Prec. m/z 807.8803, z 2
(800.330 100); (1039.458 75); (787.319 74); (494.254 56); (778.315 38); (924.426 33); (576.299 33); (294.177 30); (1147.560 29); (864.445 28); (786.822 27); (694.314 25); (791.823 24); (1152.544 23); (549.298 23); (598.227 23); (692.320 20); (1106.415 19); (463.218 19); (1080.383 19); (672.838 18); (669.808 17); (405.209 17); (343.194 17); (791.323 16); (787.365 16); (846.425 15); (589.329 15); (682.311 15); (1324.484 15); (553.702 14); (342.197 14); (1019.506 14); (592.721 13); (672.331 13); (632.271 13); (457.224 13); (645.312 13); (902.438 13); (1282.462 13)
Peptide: AYDLLDIEQDTYR (moderate, 75%); else anything else (very low, 25%)
Neutral mass: 1613.746 Da
Interpreted peaks: b(4) 463.22, b(5) 576.30, y(5) 682.31, y(7) 924.43, y(8) 1039.46, y(9) 1152.54

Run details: Sample details: organism: Macaca fascicularis; material: sperm. The peptides result from digestion with trypsin. Measurements were performed with timsTOF Pro as the instrument.